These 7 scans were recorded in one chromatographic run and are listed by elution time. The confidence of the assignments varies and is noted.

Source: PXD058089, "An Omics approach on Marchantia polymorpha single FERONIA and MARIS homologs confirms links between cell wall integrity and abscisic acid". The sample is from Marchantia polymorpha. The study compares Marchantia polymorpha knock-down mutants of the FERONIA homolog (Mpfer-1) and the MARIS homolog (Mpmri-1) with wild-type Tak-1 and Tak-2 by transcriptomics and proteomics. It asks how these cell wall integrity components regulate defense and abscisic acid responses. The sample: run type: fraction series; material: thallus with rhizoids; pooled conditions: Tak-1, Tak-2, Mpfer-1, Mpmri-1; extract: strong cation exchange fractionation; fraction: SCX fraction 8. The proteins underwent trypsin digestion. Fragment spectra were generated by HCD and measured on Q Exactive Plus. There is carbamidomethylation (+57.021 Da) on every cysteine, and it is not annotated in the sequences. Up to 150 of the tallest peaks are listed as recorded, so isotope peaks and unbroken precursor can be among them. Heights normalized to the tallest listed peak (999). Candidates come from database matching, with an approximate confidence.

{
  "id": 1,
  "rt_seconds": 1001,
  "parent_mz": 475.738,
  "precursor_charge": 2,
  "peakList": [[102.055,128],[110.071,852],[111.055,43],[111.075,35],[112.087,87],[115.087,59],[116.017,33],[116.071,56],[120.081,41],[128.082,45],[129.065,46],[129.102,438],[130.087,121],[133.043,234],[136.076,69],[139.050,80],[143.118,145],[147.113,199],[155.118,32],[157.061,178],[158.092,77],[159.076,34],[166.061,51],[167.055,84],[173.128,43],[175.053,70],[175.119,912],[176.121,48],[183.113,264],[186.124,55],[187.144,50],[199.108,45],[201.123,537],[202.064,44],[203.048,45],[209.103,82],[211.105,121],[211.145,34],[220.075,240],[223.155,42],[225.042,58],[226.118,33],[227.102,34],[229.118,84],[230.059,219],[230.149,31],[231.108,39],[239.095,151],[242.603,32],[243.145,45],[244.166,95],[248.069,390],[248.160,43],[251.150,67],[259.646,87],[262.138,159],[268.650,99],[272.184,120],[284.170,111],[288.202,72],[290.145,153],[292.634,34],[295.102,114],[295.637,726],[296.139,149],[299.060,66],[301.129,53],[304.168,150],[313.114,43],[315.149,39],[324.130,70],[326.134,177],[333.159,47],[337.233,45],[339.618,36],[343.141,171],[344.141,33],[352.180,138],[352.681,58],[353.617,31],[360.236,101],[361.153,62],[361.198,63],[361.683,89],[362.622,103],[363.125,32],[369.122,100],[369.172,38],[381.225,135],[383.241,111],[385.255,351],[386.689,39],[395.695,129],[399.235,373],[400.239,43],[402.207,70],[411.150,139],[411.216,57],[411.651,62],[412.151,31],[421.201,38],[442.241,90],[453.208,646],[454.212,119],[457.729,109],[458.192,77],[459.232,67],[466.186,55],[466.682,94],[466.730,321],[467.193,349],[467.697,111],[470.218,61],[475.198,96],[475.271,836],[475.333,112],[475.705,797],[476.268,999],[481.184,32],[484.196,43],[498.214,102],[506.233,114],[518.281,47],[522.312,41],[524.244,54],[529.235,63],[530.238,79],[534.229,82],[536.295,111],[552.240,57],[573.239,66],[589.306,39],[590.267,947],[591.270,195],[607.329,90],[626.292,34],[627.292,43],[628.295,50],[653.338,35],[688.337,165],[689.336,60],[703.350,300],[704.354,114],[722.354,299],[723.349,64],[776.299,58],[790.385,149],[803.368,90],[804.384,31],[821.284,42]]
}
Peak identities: no assignments
Interpretation: no confident match
Several fragments fit a peptide of similar m/z: CSIHYDR [z=2] - y1 175.119, b2 248.069, y2 290.145, b3 361.153, y3 453.208, b4 498.214, y4 590.267, y5 703.350, b6 776.299, y6 790.385

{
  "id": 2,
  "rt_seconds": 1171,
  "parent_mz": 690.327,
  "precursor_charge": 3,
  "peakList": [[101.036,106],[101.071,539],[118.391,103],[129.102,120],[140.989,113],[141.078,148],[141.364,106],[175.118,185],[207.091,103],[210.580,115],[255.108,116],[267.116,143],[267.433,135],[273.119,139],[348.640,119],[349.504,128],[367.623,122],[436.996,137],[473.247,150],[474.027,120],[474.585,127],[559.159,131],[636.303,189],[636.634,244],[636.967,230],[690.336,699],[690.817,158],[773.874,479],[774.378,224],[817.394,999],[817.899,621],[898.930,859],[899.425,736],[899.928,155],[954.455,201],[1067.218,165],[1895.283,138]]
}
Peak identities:
175.118	y1 +R
473.247	y4 +PNS
773.874	y14^2
817.394	y15^2 +S
898.930	y16^2 +Y
273.119	b3 +GSQ
954.455	y17-17^2
255.108	b3-18
101.071	Imm-Q
774.378	y14^2 iso1
817.899	y15^2 iso1
899.425	y16^2 iso1
899.928	y16^2 iso2
Interpretation: GSQYSGSSDREISNKPNSR 90%
Intensity explained: 58%

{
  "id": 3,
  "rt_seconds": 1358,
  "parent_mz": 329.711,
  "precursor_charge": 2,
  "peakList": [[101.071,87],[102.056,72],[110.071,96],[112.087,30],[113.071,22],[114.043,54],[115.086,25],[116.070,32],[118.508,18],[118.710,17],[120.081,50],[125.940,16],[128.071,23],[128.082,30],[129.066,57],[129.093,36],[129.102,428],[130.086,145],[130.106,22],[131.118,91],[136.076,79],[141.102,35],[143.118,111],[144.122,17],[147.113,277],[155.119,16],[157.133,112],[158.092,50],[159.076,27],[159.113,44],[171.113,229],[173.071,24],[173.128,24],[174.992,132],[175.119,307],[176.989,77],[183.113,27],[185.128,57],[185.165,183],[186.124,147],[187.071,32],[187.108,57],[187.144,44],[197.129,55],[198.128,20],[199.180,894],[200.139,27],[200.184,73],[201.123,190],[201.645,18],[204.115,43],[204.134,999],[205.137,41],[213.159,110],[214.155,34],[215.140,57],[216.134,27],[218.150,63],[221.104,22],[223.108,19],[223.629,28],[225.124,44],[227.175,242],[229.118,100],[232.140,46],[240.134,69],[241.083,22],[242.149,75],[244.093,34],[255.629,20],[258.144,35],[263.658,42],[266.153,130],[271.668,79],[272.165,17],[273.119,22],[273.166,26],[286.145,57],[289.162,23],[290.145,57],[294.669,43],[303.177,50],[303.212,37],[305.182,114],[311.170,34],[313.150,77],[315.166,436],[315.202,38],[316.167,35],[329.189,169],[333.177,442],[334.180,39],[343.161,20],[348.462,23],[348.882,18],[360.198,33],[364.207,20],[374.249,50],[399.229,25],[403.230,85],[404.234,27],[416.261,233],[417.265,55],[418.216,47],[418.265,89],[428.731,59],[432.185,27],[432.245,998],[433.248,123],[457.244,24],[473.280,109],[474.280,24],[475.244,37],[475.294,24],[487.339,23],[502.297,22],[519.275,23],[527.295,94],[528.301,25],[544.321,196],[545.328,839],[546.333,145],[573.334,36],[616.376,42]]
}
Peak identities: no assignments
Interpretation: no confident match

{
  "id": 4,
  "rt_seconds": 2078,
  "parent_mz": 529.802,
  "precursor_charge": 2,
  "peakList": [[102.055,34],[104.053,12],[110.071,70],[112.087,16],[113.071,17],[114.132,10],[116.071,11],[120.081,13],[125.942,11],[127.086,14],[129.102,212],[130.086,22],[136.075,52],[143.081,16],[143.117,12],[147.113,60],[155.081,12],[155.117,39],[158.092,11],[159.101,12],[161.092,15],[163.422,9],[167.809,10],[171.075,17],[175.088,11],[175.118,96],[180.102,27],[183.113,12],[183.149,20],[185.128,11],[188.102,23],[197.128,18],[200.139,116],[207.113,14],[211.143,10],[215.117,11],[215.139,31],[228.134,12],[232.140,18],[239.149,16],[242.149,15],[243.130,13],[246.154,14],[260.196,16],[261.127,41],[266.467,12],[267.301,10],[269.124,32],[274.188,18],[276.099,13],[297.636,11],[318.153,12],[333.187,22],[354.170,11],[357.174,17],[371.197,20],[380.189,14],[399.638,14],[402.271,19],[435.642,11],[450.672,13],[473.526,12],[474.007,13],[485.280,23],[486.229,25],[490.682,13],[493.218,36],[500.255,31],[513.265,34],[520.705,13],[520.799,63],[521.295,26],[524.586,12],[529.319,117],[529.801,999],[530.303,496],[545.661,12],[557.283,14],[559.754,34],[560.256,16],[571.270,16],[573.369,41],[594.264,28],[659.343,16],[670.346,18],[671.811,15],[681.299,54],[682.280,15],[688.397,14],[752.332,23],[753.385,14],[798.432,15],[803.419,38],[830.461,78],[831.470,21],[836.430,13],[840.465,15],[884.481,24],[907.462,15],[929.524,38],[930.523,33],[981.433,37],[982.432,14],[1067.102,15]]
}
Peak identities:
175.118	y1 +R
573.369	y5
688.397	y6 +D
803.419	y7 +D
371.197	b3 +VRD
486.229	b4 +D
670.346	b6 +AI
884.481	b8 +TL
158.092	y1-17
239.149	b2-17
753.385	b7-18
520.799	p-18^2
529.801	p^2
112.087	Imm-R-17
521.295	p-18^2 iso1
530.303	p^2 iso1
Interpretation: VRDDAITLR 75%
Probable co-eluting peptide: KVEAEVAALK [z=2] - y1 147.113, y2 260.196, y4 402.271, b8 798.432, y8 830.461, y9 929.524

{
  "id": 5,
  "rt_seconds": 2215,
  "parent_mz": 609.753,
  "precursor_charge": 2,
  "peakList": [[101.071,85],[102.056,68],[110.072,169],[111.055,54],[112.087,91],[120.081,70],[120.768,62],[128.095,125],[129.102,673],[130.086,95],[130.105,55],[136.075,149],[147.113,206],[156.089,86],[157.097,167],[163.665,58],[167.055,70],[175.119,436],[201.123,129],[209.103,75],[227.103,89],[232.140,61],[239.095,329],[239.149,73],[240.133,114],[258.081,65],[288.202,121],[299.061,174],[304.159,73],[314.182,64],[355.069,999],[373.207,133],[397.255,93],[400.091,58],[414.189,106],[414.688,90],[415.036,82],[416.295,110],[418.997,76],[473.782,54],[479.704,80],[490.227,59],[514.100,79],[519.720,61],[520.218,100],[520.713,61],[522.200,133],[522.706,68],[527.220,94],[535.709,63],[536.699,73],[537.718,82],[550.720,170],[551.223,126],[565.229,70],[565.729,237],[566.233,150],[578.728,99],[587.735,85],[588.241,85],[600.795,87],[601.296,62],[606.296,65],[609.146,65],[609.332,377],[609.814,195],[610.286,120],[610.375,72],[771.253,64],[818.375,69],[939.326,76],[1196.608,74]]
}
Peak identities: no assignments
Interpretation: not identified

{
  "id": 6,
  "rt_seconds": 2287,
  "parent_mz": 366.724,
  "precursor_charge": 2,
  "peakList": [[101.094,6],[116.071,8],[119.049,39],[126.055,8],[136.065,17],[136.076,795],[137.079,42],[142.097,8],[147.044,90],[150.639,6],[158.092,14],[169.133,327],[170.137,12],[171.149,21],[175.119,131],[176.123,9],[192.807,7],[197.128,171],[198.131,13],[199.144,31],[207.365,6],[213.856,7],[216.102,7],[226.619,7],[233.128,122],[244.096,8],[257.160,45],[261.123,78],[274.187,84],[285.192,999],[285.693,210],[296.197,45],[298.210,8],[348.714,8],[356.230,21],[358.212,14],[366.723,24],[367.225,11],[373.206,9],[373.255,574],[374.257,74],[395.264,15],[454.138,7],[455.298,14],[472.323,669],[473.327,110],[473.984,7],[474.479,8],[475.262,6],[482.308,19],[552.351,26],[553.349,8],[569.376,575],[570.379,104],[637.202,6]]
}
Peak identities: no assignments
Interpretation: no reliable match

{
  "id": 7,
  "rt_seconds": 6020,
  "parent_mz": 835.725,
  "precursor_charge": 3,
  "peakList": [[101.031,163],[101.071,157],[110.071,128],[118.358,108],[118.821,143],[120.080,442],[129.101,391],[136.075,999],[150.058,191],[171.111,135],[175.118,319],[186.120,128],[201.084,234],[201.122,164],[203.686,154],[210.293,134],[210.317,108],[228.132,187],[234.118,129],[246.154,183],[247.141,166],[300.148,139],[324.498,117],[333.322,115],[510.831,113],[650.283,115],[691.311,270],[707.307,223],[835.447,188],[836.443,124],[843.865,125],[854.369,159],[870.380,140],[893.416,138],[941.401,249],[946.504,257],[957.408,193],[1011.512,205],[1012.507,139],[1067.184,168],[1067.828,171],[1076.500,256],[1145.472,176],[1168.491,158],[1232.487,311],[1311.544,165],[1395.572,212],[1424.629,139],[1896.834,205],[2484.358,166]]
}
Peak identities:
175.118	y1 +R
246.154	y2 +A
650.283	y5 +M[+15.9949]QE
707.307	y6 +G
870.380	y7 +Y
957.408	y8 +S
1145.472	y10 +GM
1232.487	y11 +S
1395.572	y12 +Y
201.084	b2 +EA
300.148	b3 +V
1011.512	b10
1168.491	y11-64
228.132	int. VAG
101.071	Imm-Q
136.075	Imm-Y
1012.507	b10 iso1
Interpretation: EAVQWGLVAGVYSGMSYGM[+15.9949]QEAR 95%
Intensity explained: 41%